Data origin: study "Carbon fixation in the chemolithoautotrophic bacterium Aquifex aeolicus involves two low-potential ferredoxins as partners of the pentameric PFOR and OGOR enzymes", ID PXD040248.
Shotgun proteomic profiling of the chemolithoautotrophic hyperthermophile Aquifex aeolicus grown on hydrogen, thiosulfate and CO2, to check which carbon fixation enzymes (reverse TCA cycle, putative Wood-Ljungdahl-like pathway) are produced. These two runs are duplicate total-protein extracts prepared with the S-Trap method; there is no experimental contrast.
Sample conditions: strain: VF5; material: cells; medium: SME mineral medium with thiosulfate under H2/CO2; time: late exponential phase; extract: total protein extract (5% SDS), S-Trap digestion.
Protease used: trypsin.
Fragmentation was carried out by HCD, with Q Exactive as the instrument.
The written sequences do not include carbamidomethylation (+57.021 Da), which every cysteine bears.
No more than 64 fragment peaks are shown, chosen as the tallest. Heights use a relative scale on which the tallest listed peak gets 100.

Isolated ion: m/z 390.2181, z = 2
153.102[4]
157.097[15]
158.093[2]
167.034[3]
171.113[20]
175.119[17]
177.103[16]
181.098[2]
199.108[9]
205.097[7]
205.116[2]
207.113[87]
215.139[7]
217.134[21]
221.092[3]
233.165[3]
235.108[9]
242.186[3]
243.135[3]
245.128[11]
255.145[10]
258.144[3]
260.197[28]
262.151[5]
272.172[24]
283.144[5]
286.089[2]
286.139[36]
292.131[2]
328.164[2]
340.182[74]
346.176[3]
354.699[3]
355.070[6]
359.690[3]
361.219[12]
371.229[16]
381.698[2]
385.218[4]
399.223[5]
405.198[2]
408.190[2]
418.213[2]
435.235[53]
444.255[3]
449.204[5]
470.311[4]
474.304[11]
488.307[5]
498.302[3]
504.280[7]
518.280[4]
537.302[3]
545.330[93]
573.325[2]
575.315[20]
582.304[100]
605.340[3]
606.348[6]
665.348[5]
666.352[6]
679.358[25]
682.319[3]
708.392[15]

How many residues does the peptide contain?
A total of 7 residues.

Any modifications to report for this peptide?
No modification to report.

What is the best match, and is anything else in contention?
AYGVEIK (prob. 90%)

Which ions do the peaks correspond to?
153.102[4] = n/a
157.097[15] = n/a
158.093[2] = n/a
167.034[3] = n/a
171.113[20] = n/a
175.119[17] = n/a
177.103[16] = n/a
181.098[2] = n/a
199.108[9] = n/a
205.097[7] = n/a
205.116[2] = n/a
207.113[87] = a2+
215.139[7] = n/a
217.134[21] = n/a
221.092[3] = n/a
233.165[3] = n/a
235.108[9] = b2+
242.186[3] = y2-H2O+
243.135[3] = n/a
245.128[11] = n/a
255.145[10] = n/a
258.144[3] = n/a
260.197[28] = y2+
262.151[5] = n/a
272.172[24] = n/a
283.144[5] = n/a
286.089[2] = n/a
286.139[36] = internal GVE
292.131[2] = b3+
328.164[2] = n/a
340.182[74] = n/a
346.176[3] = n/a
354.699[3] = y6++
355.070[6] = n/a
359.690[3] = n/a
361.219[12] = n/a
371.229[16] = y3-H2O+
381.698[2] = n/a
385.218[4] = n/a
399.223[5] = internal GVEI
405.198[2] = n/a
408.190[2] = n/a
418.213[2] = n/a
435.235[53] = n/a
444.255[3] = n/a
449.204[5] = internal YGVE
470.311[4] = n/a
474.304[11] = n/a
488.307[5] = y4+
498.302[3] = n/a
504.280[7] = n/a
518.280[4] = n/a
537.302[3] = n/a
545.330[93] = y5+
573.325[2] = n/a
575.315[20] = n/a
582.304[100] = n/a
605.340[3] = n/a
606.348[6] = n/a
665.348[5] = n/a
666.352[6] = n/a
679.358[25] = n/a
682.319[3] = n/a
708.392[15] = y6+

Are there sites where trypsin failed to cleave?
There are none.

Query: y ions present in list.
y2, y4, y5 and y6.

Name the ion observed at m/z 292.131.
m/z 292.131 = b3+; the first 3 residues (AYG), charge 1+.